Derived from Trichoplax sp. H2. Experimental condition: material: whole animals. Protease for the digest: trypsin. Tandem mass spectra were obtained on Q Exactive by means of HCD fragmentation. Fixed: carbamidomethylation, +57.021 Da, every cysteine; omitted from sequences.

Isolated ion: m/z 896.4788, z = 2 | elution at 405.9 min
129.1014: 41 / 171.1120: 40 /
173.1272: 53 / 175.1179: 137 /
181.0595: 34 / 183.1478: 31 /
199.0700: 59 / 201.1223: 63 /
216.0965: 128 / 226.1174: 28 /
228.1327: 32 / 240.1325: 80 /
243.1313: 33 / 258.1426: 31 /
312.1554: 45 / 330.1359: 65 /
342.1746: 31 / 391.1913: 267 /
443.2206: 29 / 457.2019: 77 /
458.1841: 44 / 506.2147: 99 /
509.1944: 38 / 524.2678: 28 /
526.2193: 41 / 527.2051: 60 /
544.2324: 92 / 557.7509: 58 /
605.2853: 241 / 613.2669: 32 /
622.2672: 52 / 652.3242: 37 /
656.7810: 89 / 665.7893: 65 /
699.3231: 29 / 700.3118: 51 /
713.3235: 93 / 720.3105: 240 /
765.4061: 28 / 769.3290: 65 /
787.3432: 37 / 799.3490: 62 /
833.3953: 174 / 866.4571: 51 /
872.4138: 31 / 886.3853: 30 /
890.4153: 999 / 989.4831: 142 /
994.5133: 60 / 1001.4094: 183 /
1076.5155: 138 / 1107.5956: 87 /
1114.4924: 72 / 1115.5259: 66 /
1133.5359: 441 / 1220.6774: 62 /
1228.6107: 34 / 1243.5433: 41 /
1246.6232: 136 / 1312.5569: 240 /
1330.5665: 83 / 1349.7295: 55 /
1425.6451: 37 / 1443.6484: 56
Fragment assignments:
  129.1014 y1-H2O
  199.0700 b2-NH3
  216.0965 b2
  330.1359 b3
  443.2206 b4
  524.2678 y4
  652.3242 y5
  765.4061 y6
  866.4571 y7
  994.5133 y8
  1107.5956 y9
  1220.6774 y10
  1349.7295 y11
Putative peptide: TNNLEILQTLQEFTK [90%]
Chemical formula: C79H130N20O27
Theoretical neutral mass: 1790.9414 Da
Intensity explained: 12%
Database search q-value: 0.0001
Protein match: Pentatricopeptide repeat-containing protein-mitochondrial domain-containing protein (TRIADDRAFT_51543, B3RJP9)
Likely interfering peptide: LGGNDSPSASDIESILGSVGIDVDSER (3+, m/z 897.10): b2 171.1120, y1 175.1179, b3 228.1327, b4 342.1746, y3 391.1913, b5 457.2019, y4 506.2147, b6 544.2324, y5 605.2853, y6 720.3105, b9 799.3490, y7 833.3953, b10 886.3853, y8 890.4153, y9 989.4831, b11 1001.4094, y10 1076.5155, b12 1114.4924, y11 1133.5359, y12 1246.6232, b14 1330.5665, b15 1443.6484